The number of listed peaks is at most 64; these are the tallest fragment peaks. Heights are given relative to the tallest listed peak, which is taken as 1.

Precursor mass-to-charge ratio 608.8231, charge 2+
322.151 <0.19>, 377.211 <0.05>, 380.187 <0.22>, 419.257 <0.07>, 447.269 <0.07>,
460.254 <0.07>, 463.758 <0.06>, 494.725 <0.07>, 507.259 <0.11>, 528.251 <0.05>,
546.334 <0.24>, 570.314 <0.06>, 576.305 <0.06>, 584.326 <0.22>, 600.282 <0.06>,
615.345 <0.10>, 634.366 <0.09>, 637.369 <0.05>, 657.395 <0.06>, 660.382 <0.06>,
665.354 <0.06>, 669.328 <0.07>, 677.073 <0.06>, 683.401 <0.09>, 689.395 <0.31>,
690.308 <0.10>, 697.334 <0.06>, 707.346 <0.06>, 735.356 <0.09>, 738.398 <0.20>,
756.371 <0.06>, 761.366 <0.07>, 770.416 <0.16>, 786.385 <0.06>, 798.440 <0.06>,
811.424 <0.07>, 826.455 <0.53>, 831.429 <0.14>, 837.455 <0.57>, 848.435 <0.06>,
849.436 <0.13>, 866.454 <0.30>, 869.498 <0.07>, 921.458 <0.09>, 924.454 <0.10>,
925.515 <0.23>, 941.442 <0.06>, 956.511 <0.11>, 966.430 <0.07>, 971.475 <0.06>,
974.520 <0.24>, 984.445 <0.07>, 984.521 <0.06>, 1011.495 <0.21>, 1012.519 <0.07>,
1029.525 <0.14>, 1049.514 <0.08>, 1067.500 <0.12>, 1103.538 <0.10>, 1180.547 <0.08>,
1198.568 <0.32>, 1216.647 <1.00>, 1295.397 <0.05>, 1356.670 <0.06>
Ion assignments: 1216.647 is p, 837.455 is y(7), 826.455 is b(7), 689.395 is b(6), 974.520 is y(8), 546.334 is int PVLHV, 925.515 is b(8), 380.187 is b(3), 956.511 is y(8)-18, 1103.538 is y(9), 1012.519 is b(9), 447.269 is int HPVL, 576.305 is b(5), 528.251 is y(4)
Putative peptide: LEHPVLHVSW - almost certain
Modifications: none | Chemical formula: C58H85N15O14 | Precursor mass error: -6.9 ppm | Matched intensity: 44% | Bonds covered: 8 of 9 | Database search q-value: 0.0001 | Protein: Inactive C-alpha-formylglycine-generating enzyme 2 (SUMF2, Q8NBJ7) | Neutral mass: 1215.632 Da

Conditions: The sample analysed here came from Homo sapiens. Experimental condition: material: pleural effusion cells; clinical group: epithelioid malignant pleural mesothelioma; extract: HLA class I peptides (W6/32 immunoprecipitation). The experiment did not involve protease digestion of the sample. Measurements were performed with Bruker Daltonics timsTOF series as the instrument.